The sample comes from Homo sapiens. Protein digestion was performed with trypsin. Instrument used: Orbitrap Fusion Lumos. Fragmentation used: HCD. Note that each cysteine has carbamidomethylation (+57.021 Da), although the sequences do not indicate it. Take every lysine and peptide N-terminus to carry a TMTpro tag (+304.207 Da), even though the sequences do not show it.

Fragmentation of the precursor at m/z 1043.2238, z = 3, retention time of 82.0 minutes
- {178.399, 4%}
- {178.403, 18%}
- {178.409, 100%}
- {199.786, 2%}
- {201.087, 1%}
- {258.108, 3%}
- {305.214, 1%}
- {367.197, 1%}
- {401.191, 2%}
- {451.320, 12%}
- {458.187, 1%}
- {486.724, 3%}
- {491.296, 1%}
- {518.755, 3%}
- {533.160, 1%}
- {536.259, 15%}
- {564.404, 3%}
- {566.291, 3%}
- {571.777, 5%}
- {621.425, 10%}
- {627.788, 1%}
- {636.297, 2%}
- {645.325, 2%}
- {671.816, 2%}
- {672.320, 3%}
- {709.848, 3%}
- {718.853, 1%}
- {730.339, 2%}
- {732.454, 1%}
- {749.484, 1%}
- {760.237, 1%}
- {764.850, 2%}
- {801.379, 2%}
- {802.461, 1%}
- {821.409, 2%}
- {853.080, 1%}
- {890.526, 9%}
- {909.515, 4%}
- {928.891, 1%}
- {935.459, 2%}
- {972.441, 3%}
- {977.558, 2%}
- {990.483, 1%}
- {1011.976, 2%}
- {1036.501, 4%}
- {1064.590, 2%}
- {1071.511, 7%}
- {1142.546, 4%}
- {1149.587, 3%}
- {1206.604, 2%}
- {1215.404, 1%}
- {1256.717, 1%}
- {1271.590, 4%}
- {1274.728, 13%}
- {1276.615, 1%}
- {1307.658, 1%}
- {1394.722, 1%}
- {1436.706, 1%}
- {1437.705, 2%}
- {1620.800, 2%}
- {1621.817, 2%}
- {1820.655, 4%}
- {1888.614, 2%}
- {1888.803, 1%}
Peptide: M[+15.9949]DYAGNVAEAEGLLVPLSSPGDGLK [99%]
Modified residues: oxidation on M1
Calculated mass: 3126.6404 Da
Mass error: +2.9 ppm
Explained intensity: 26%
Backbone bonds with an ion: 13 of 24
From protein: BCL-6 corepressor-like protein 1 (BCORL1, Q5H9F3)
Location: 99-123
Species: Homo sapiens
Observed mass: 3126.650 Da
Labelled peaks: 451.320 (y1+) | 564.404 (y2+) | 621.425 (y3+) | 890.526 (y6+) | 977.558 (y7+) | 1064.590 (y8+) | 1274.728 (y10+) | 730.339 (b3+) | 801.379 (b4+) | 972.441 (b6+) | 1071.511 (b7+) | 1142.546 (b8+) | 1271.590 (b9+) | 1256.717 (y10-H2O+) | 258.108 (int(AEG)) | 305.214 (whole tag)